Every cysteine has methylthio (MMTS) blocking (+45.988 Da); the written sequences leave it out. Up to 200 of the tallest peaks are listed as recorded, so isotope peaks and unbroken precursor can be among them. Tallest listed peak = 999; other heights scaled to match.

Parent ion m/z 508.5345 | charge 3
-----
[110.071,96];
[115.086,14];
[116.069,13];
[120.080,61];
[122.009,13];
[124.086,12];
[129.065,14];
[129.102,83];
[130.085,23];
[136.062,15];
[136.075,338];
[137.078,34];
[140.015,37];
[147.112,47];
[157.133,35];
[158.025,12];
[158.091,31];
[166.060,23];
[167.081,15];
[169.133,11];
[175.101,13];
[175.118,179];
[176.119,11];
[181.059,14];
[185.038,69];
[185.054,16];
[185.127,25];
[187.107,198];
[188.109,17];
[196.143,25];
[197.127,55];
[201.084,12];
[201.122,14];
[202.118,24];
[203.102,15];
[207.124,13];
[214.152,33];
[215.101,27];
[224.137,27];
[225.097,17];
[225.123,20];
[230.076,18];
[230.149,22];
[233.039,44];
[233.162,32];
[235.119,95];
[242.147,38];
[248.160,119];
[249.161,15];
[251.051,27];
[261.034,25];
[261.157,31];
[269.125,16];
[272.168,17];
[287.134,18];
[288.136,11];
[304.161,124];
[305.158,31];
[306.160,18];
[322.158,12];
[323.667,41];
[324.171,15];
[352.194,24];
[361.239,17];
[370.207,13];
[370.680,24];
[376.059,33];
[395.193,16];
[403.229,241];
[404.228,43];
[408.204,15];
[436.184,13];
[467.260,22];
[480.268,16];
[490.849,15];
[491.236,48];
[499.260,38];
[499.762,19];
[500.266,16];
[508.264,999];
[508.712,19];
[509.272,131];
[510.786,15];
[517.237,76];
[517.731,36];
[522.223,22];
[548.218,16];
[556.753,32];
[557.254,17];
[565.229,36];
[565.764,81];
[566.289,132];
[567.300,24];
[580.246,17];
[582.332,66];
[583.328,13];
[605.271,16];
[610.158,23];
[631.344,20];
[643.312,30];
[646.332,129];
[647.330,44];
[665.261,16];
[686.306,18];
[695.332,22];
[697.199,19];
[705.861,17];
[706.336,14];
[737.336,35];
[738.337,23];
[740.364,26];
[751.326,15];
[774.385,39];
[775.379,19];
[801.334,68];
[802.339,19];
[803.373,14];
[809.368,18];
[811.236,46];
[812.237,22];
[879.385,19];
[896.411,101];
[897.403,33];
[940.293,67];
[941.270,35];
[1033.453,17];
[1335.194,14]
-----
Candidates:
1) ECDPHSNEYVER (99%)
Modifications: only the fixed ones
Elemental formula: C61H90N18O24S2
Precursor error: -0.0 ppm
Matched intensity: 33%
Cleavages seen: 9 of 11
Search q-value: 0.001
Observed mass: 1522.582 Da
Order not shown by the fragments: E1-D3
Peak identities: 110.071 = H immonium, 136.075 = Y immonium, 137.078 = Y immonium M+1, 158.091 = y1-NH3, 175.118 = y1, 202.118 = y3 2+, 207.124 = int. PH-CO, 225.097 = int. HS, 235.119 = int. PH, 251.051 = a2, 261.034 = b2-H2O, 287.134 = y2-NH3, 304.161 = y2, 376.059 = b3-H2O, 403.229 = y3, 517.237 = y8 2+, 556.753 = y9-H2O 2+, 557.254 = y9-H2O 2+ M+1, 565.764 = y9 2+, 566.289 = y4, 695.332 = y5, 697.199 = b6-H2O, 809.368 = y6, 879.385 = y7-NH3, 896.411 = y7, 940.293 = b8-H2O, 941.270 = b8-NH3, 1033.453 = y8

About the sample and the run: The protease here was trypsin. Instrument and fragmentation method: Orbitrap Exploris 480, HCD.